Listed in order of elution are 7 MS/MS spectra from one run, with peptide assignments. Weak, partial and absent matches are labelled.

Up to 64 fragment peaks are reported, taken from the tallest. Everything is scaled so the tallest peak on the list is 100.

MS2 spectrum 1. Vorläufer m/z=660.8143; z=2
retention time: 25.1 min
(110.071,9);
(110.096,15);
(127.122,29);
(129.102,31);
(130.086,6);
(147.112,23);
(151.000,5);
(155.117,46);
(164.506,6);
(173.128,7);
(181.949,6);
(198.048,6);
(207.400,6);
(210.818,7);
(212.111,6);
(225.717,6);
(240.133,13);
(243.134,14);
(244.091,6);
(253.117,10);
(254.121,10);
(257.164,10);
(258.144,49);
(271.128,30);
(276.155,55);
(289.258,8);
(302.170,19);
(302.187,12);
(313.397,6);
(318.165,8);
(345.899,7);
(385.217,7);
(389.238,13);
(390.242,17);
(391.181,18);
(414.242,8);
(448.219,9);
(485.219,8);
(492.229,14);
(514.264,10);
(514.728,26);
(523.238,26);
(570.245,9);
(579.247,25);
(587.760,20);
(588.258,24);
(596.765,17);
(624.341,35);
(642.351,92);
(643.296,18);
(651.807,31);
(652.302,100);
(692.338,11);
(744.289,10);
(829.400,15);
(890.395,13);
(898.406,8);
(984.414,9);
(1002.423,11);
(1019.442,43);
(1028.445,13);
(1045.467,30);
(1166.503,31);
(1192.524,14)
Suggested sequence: [Delta:H(2)C(2)]-KFEFNHTDEK
Assignment confidence: 0.75
Competing matches: anything else (prob. 0.25)
Interpreted peaks:
(110.071,9) (imm H);
(110.096,15) (unassigned);
(127.122,29) (a1);
(129.102,31) (y1-H2O);
(130.086,6) (y1-NH3);
(147.112,23) (y1);
(151.000,5) (unassigned);
(155.117,46) (b1);
(164.506,6) (unassigned);
(173.128,7) (unassigned);
(181.949,6) (unassigned);
(198.048,6) (unassigned);
(207.400,6) (unassigned);
(210.818,7) (unassigned);
(212.111,6) (unassigned);
(225.717,6) (unassigned);
(240.133,13) (unassigned);
(243.134,14) (unassigned);
(244.091,6) (unassigned);
(253.117,10) (unassigned);
(254.121,10) (unassigned);
(257.164,10) (unassigned);
(258.144,49) (y2-H2O);
(271.128,30) (unassigned);
(276.155,55) (y2);
(289.258,8) (unassigned);
(302.170,19) (unassigned);
(302.187,12) (b2);
(313.397,6) (unassigned);
(318.165,8) (unassigned);
(345.899,7) (unassigned);
(385.217,7) (unassigned);
(389.238,13) (unassigned);
(390.242,17) (unassigned);
(391.181,18) (y3);
(414.242,8) (unassigned);
(448.219,9) (unassigned);
(485.219,8) (unassigned);
(492.229,14) (y4);
(514.264,10) (unassigned);
(514.728,26) (b8-NH3++);
(523.238,26) (b8++);
(570.245,9) (unassigned);
(579.247,25) (b9-NH3++);
(587.760,20) (b9++);
(588.258,24) (b9++ isotope);
(596.765,17) (unassigned);
(624.341,35) (unassigned);
(642.351,92) (unassigned);
(643.296,18) (unassigned);
(651.807,31) (prec-H2O++);
(652.302,100) (prec-NH3++);
(692.338,11) (b5);
(744.289,10) (unassigned);
(829.400,15) (b6);
(890.395,13) (y7);
(898.406,8) (unassigned);
(984.414,9) (unassigned);
(1002.423,11) (y8-NH3);
(1019.442,43) (y8);
(1028.445,13) (b8-NH3);
(1045.467,30) (b8);
(1166.503,31) (y9);
(1192.524,14) (unassigned)

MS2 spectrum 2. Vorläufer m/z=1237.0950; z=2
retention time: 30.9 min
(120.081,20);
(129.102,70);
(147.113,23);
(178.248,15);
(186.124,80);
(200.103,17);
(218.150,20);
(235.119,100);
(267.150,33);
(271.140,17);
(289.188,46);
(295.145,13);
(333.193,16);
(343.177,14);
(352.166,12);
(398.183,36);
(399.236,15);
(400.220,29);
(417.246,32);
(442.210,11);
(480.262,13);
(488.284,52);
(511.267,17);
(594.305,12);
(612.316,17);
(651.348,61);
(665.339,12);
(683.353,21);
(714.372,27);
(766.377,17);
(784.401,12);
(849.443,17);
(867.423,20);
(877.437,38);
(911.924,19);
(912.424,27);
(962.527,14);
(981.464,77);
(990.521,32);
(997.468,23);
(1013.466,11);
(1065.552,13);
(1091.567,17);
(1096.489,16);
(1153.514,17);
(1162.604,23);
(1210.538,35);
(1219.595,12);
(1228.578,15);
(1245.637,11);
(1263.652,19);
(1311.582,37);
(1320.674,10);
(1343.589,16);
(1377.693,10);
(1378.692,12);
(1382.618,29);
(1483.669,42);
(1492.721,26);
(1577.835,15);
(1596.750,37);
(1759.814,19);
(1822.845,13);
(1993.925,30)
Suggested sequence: FFGKPHYLTATGGN[Deamidated]NTDYAQAAK
Assignment confidence: 0.99
Theoretical neutral mass: 2472.1710 Da | Explained intensity: 91%
Interpreted peaks:
(120.081,20) (imm F);
(129.102,70) (y1-H2O);
(147.113,23) (y1);
(178.248,15) (unassigned);
(186.124,80) (internal GK);
(200.103,17) (internal AQ);
(218.150,20) (y2);
(235.119,100) (internal PH);
(267.150,33) (a2);
(271.140,17) (internal AQA);
(289.188,46) (y3);
(295.145,13) (b2);
(333.193,16) (internal FGK);
(343.177,14) (unassigned);
(352.166,12) (b3);
(398.183,36) (internal PHY);
(399.236,15) (y4-H2O);
(400.220,29) (y4-NH3);
(417.246,32) (y4);
(442.210,11) (unassigned);
(480.262,13) (b4);
(488.284,52) (y5);
(511.267,17) (internal PHYL);
(594.305,12) (unassigned);
(612.316,17) (internal PHYLT);
(651.348,61) (y6);
(665.339,12) (unassigned);
(683.353,21) (internal PHYLTA);
(714.372,27) (b6);
(766.377,17) (y7);
(784.401,12) (unassigned);
(849.443,17) (a7);
(867.423,20) (y8);
(877.437,38) (b7);
(911.924,19) (b17++);
(912.424,27) (b17++ isotope);
(962.527,14) (a8);
(981.464,77) (y9);
(990.521,32) (b8);
(997.468,23) (y19++);
(1013.466,11) (unassigned);
(1065.552,13) (unassigned);
(1091.567,17) (b9);
(1096.489,16) (y10);
(1153.514,17) (y11);
(1162.604,23) (b10);
(1210.538,35) (y12);
(1219.595,12) (unassigned);
(1228.578,15) (prec-NH3++);
(1245.637,11) (b11-H2O);
(1263.652,19) (b11);
(1311.582,37) (y13);
(1320.674,10) (b12);
(1343.589,16) (unassigned);
(1377.693,10) (b13);
(1378.692,12) (b13 isotope);
(1382.618,29) (y14);
(1483.669,42) (y15);
(1492.721,26) (b14);
(1577.835,15) (unassigned);
(1596.750,37) (y16);
(1759.814,19) (y17);
(1822.845,13) (b17);
(1993.925,30) (y19)

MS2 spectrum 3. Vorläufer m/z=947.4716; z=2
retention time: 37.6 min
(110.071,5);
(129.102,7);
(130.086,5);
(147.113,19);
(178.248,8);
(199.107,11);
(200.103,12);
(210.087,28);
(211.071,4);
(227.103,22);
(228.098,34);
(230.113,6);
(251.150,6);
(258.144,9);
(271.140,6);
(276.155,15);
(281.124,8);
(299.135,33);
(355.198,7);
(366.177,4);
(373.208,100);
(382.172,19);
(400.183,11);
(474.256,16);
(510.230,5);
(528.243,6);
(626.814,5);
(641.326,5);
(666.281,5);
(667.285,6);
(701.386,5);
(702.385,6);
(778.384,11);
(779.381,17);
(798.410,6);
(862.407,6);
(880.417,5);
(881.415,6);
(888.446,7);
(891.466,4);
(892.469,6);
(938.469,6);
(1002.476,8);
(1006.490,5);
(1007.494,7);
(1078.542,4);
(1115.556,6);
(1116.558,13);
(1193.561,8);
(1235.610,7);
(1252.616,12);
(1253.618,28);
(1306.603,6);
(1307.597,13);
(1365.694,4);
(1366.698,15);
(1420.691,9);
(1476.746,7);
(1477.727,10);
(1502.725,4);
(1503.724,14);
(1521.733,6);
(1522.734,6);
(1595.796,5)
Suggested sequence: [Carbamyl]-NAATQIHLDADNLTPEK
Assignment confidence: 0.60
Competing matches: anything else (prob. 0.40)
Interpreted peaks:
(110.071,5) (imm H);
(129.102,7) (y1-H2O);
(130.086,5) (y1-NH3);
(147.113,19) (y1);
(178.248,8) (unassigned);
(199.107,11) (internal TP);
(200.103,12) (unassigned);
(210.087,28) (unassigned);
(211.071,4) (unassigned);
(227.103,22) (internal PE);
(228.098,34) (unassigned);
(230.113,6) (internal TQ);
(251.150,6) (internal IH);
(258.144,9) (y2-H2O);
(271.140,6) (unassigned);
(276.155,15) (y2);
(281.124,8) (unassigned);
(299.135,33) (unassigned);
(355.198,7) (y3-H2O);
(366.177,4) (internal HLD);
(373.208,100) (y3);
(382.172,19) (unassigned);
(400.183,11) (unassigned);
(474.256,16) (y4);
(510.230,5) (unassigned);
(528.243,6) (unassigned);
(626.814,5) (y11++);
(641.326,5) (unassigned);
(666.281,5) (unassigned);
(667.285,6) (unassigned);
(701.386,5) (y6);
(702.385,6) (unassigned);
(778.384,11) (unassigned);
(779.381,17) (b7);
(798.410,6) (y7-H2O);
(862.407,6) (unassigned);
(880.417,5) (unassigned);
(881.415,6) (unassigned);
(888.446,7) (unassigned);
(891.466,4) (unassigned);
(892.469,6) (b8);
(938.469,6) (prec-H2O++);
(1002.476,8) (y9);
(1006.490,5) (unassigned);
(1007.494,7) (b9);
(1078.542,4) (b10);
(1115.556,6) (y10);
(1116.558,13) (unassigned);
(1193.561,8) (b11);
(1235.610,7) (unassigned);
(1252.616,12) (y11);
(1253.618,28) (unassigned);
(1306.603,6) (unassigned);
(1307.597,13) (b12);
(1365.694,4) (y12);
(1366.698,15) (unassigned);
(1420.691,9) (b13);
(1476.746,7) (y13-NH3);
(1477.727,10) (unassigned);
(1502.725,4) (unassigned);
(1503.724,14) (b14-H2O);
(1521.733,6) (b14);
(1522.734,6) (b14 isotope);
(1595.796,5) (unassigned)

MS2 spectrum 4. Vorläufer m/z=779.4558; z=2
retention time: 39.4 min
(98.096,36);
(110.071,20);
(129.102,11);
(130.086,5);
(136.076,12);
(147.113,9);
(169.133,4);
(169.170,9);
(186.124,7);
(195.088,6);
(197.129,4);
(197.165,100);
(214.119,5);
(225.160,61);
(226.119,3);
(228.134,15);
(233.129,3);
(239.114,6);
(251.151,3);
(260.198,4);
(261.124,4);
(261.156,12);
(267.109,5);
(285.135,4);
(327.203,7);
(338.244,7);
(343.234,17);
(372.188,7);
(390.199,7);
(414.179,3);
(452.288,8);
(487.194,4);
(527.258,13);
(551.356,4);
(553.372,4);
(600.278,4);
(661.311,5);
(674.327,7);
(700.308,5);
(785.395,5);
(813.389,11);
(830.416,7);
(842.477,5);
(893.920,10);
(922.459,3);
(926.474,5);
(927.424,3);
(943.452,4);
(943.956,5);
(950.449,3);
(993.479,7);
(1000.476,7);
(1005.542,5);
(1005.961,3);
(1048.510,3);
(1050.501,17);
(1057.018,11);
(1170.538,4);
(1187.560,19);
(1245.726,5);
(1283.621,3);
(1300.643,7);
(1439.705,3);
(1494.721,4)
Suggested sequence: no confident match

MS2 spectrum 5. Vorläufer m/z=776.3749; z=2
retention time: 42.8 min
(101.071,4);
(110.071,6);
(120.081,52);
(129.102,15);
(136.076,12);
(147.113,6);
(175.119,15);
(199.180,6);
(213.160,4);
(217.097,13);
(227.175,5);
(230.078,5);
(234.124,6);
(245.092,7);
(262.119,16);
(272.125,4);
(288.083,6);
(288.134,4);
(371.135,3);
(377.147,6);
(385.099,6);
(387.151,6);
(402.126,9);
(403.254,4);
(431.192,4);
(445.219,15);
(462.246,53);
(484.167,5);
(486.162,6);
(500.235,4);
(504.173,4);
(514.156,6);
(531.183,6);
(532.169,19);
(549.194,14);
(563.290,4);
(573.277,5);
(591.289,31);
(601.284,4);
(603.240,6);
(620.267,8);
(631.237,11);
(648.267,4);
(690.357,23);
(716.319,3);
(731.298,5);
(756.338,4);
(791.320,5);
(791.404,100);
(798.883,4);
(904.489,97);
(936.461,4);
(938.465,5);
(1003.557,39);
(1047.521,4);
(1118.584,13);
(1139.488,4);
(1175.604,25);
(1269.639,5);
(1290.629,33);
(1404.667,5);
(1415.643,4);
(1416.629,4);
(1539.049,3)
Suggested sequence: FNDGDVITVEPW[Trp->Kynurenin]R
Assignment confidence: 0.90
Theoretical neutral mass: 1550.7365 Da | Explained intensity: 79%
Interpreted peaks:
(101.071,4) (unassigned);
(110.071,6) (unassigned);
(120.081,52) (imm F);
(129.102,15) (unassigned);
(136.076,12) (unassigned);
(147.113,6) (unassigned);
(175.119,15) (y1);
(199.180,6) (unassigned);
(213.160,4) (internal VI);
(217.097,13) (unassigned);
(227.175,5) (unassigned);
(230.078,5) (internal ND);
(234.124,6) (a2);
(245.092,7) (b2-NH3);
(262.119,16) (b2);
(272.125,4) (internal GDV);
(288.083,6) (internal DGD);
(288.134,4) (internal PW[Trp->Kynurenin]);
(371.135,3) (unassigned);
(377.147,6) (b3);
(385.099,6) (unassigned);
(387.151,6) (internal DGDV);
(402.126,9) (internal NDGD);
(403.254,4) (unassigned);
(431.192,4) (unassigned);
(445.219,15) (y3-NH3);
(462.246,53) (y3);
(484.167,5) (unassigned);
(486.162,6) (unassigned);
(500.235,4) (unassigned);
(504.173,4) (unassigned);
(514.156,6) (unassigned);
(531.183,6) (b5-H2O);
(532.169,19) (b5-NH3);
(549.194,14) (b5);
(563.290,4) (unassigned);
(573.277,5) (y4-H2O);
(591.289,31) (y4);
(601.284,4) (unassigned);
(603.240,6) (unassigned);
(620.267,8) (a6);
(631.237,11) (b6-NH3);
(648.267,4) (b6);
(690.357,23) (y5);
(716.319,3) (unassigned);
(731.298,5) (unassigned);
(756.338,4) (unassigned);
(791.320,5) (unassigned);
(791.404,100) (y6);
(798.883,4) (unassigned);
(904.489,97) (y7);
(936.461,4) (unassigned);
(938.465,5) (unassigned);
(1003.557,39) (y8);
(1047.521,4) (unassigned);
(1118.584,13) (y9);
(1139.488,4) (unassigned);
(1175.604,25) (y10);
(1269.639,5) (unassigned);
(1290.629,33) (y11);
(1404.667,5) (y12);
(1415.643,4) (unassigned);
(1416.629,4) (unassigned);
(1539.049,3) (unassigned)

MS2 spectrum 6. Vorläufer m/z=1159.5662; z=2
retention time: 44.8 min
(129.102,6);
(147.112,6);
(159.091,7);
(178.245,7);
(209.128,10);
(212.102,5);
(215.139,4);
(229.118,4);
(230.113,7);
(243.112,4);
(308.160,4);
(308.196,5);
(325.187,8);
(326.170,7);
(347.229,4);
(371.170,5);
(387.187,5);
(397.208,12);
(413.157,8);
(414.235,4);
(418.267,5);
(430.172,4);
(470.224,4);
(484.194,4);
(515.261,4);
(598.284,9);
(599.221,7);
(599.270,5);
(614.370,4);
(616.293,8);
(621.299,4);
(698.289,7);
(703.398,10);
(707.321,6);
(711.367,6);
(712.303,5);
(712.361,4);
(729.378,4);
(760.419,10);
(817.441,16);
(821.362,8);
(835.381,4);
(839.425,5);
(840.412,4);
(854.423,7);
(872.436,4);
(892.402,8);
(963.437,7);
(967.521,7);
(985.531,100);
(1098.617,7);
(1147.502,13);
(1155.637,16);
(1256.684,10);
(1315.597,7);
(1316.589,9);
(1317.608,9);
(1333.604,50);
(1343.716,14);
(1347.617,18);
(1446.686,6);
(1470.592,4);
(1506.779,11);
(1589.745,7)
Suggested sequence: QTLANDIEIPAWAANSQSEEK picked at isotope +3
Assignment confidence: 0.90
Theoretical neutral mass: 2314.1077 Da | Explained intensity: 18%
Interpreted peaks:
(129.102,6) (y1-H2O);
(147.112,6) (y1);
(159.091,7) (imm W);
(178.245,7) (unassigned);
(209.128,10) (unassigned);
(212.102,5) (b2-H2O);
(215.139,4) (unassigned);
(229.118,4) (unassigned);
(230.113,7) (b2);
(243.112,4) (unassigned);
(308.160,4) (unassigned);
(308.196,5) (unassigned);
(325.187,8) (b3-H2O);
(326.170,7) (b3-NH3);
(347.229,4) (unassigned);
(371.170,5) (unassigned);
(387.187,5) (y3-H2O);
(397.208,12) (b4-NH3);
(413.157,8) (unassigned);
(414.235,4) (b4);
(418.267,5) (unassigned);
(430.172,4) (unassigned);
(470.224,4) (unassigned);
(484.194,4) (unassigned);
(515.261,4) (unassigned);
(598.284,9) (unassigned);
(599.221,7) (unassigned);
(599.270,5) (unassigned);
(614.370,4) (unassigned);
(616.293,8) (unassigned);
(621.299,4) (unassigned);
(698.289,7) (unassigned);
(703.398,10) (unassigned);
(707.321,6) (y6);
(711.367,6) (unassigned);
(712.303,5) (unassigned);
(712.361,4) (unassigned);
(729.378,4) (unassigned);
(760.419,10) (unassigned);
(817.441,16) (unassigned);
(821.362,8) (y7);
(835.381,4) (unassigned);
(839.425,5) (unassigned);
(840.412,4) (unassigned);
(854.423,7) (unassigned);
(872.436,4) (unassigned);
(892.402,8) (y8);
(963.437,7) (y9);
(967.521,7) (unassigned);
(985.531,100) (unassigned);
(1098.617,7) (unassigned);
(1147.502,13) (unassigned);
(1155.637,16) (unassigned);
(1256.684,10) (unassigned);
(1315.597,7) (unassigned);
(1316.589,9) (unassigned);
(1317.608,9) (y12);
(1333.604,50) (unassigned);
(1343.716,14) (unassigned);
(1347.617,18) (unassigned);
(1446.686,6) (unassigned);
(1470.592,4) (unassigned);
(1506.779,11) (unassigned);
(1589.745,7) (unassigned)

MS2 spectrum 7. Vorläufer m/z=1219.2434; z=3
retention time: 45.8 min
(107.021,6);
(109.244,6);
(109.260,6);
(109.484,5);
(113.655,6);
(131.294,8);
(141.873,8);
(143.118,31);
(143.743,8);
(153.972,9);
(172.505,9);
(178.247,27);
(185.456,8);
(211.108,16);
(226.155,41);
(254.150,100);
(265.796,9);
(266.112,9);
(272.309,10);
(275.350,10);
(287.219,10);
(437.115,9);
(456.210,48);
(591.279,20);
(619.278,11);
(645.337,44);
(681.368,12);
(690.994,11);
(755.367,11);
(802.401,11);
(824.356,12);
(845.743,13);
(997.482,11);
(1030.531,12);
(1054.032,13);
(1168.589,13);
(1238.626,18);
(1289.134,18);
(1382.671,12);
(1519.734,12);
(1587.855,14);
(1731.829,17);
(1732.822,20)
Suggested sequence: [Delta:H(2)C(2)]-VQSDYSSTDAGNLANLYVGLC[Carbamidomethyl]YAHQEKPNWTK
Assignment confidence: 0.40
Competing matches: anything else (prob. 0.60)
Interpreted peaks:
(107.021,6) (unassigned);
(109.244,6) (unassigned);
(109.260,6) (unassigned);
(109.484,5) (unassigned);
(113.655,6) (unassigned);
(131.294,8) (unassigned);
(141.873,8) (unassigned);
(143.118,31) (unassigned);
(143.743,8) (unassigned);
(153.972,9) (unassigned);
(172.505,9) (unassigned);
(178.247,27) (unassigned);
(185.456,8) (unassigned);
(211.108,16) (unassigned);
(226.155,41) (a2);
(254.150,100) (b2);
(265.796,9) (unassigned);
(266.112,9) (unassigned);
(272.309,10) (unassigned);
(275.350,10) (unassigned);
(287.219,10) (unassigned);
(437.115,9) (unassigned);
(456.210,48) (b4);
(591.279,20) (a5);
(619.278,11) (b5);
(645.337,44) (y5);
(681.368,12) (unassigned);
(690.994,11) (unassigned);
(755.367,11) (unassigned);
(802.401,11) (unassigned);
(824.356,12) (unassigned);
(845.743,13) (unassigned);
(997.482,11) (y16++);
(1030.531,12) (y8);
(1054.032,13) (y17++);
(1168.589,13) (unassigned);
(1238.626,18) (y10);
(1289.134,18) (unassigned);
(1382.671,12) (unassigned);
(1519.734,12) (unassigned);
(1587.855,14) (unassigned);
(1731.829,17) (y14);
(1732.822,20) (y14 isotope)

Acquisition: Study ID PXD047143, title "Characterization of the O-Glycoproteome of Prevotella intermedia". The origin of the sample is Prevotella intermedia ATCC 25611 = DSM 20706. The sample: strain: ATCC 25611. Cleaved with trypsin. The peptides were measured on Orbitrap Fusion Lumos.